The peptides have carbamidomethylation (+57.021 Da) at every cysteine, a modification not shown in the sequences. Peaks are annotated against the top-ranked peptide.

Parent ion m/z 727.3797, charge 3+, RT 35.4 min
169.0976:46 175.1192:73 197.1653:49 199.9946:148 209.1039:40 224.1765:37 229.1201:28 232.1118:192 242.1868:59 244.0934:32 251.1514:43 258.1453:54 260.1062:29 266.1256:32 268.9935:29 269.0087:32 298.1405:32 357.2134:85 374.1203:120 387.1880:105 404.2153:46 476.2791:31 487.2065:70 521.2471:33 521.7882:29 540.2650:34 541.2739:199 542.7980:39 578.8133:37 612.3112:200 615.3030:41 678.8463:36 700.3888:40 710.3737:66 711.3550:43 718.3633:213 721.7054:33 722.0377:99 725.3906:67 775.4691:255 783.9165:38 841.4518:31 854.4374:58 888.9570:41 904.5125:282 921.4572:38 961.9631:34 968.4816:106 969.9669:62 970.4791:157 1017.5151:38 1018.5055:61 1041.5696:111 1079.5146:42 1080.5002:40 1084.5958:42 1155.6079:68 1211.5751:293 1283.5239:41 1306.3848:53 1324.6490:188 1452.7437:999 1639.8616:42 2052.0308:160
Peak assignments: y3 404.2153 | y4 541.2739 | y5 612.3112 | y6 725.3906 | y7 854.4374 | y8 968.4816 | y10 1211.5751 | y11 1324.6490 | y12 1452.7437 | y16(2+) 969.9669 | y17 2052.0308 | b2 242.1868 | b3 357.2134 | b5 615.3030 | b9 1084.5958 | b9(2+) 542.7980 | b14 1639.8616 | b15(2+) 888.9570 | b17(2+) 1017.5151 | y2-H2O 258.1453 | y3-NH3 387.1880 | y9-NH3 1079.5146 | y9-NH3(2+) 540.2650 | y12-NH3(2+) 718.3633 | b2-H2O 224.1765 | b6-H2O 710.3737 | b6-NH3 711.3550 | b8-H2O(2+) 476.2791 | p-NH3(3+) 721.7054 | internal AH 209.1039 | internal LD 229.1201 | internal DQ 244.0934 | internal HQ 266.1256 | internal DEE 374.1203 | internal LDEE 487.2065
Peptide: KLDEEIKLDQNEIAHQEK
Certainty: 99%
Modified residues: none; Formula: C93H154N26O34; Calculated mass: 2179.1121 Da; Precursor error: +2.4 ppm; Backbone bonds with an ion: 15 of 17; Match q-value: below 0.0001; From protein: Nucleic acid-binding protein (FUT82_13300, A0A0B7GRU6); Neutral mass: 2179.117 Da; Order taken from the database: Q16-E17

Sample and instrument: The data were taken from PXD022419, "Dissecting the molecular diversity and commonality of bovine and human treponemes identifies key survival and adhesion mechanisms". Sample conditions: organism: Treponema phagedenis; material: cell pellet. The enzyme used for digestion was trypsin. Source instrument: Q Exactive.